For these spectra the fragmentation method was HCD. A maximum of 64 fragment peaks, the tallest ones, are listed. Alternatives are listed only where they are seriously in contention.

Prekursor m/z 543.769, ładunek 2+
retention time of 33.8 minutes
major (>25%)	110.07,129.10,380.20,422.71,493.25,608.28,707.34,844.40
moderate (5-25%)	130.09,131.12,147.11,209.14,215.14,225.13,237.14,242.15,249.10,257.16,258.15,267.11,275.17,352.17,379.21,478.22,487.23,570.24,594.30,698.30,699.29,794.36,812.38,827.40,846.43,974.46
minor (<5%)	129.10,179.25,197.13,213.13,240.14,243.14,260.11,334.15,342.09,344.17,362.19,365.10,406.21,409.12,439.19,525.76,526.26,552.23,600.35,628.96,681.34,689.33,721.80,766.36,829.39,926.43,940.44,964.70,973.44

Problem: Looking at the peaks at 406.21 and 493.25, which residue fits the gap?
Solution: Gap of 87.04 observed, consistent with residue mass 87.03 for serine (S).

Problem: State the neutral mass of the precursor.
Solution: 1085.523 Da, which is the difference m/z − 1.00728 multiplied by 2.

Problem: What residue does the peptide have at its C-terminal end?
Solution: Lysine, K.

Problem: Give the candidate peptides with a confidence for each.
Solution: LQ(deam)HVDSMQK
Reliability: confident

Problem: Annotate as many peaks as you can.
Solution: 422.71 y7 2+; 844.40 y7; 707.34 y6; 608.28 y5; 493.25 y4; 380.20 b3; 129.10 y1-H2O; 110.07 imm(H); 147.11 y1; 258.15 y2-NH3; 215.14 a2; 237.14 HV internal; 478.22 y8-H2O 2+; 209.14 HV-CO internal; 275.17 y2; 130.09 y1-NH3; 257.16 y2-H2O; 487.23 y8 2+; 794.36 b7-H2O; 225.13 b2-H2O; 352.17 HVD internal; 267.11 Q(deam)H internal; 812.38 b7; 240.14 b4 2+; 243.14 b2; 362.19 b3-H2O; 406.21 y3; 973.44 y8; 439.19 HVDS internal; 689.33 y6-H2O; 260.11 MQ internal

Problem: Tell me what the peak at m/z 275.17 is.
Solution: m/z 275.17 is identified as y2, representing the last 2 residues (QK), charge 1+.

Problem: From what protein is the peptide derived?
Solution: Monoglyceride lipase (MGLL, Q99685), residues 101 to 109.

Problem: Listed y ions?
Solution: y1, y2, y3, y4, y5, y6, y7 and y8.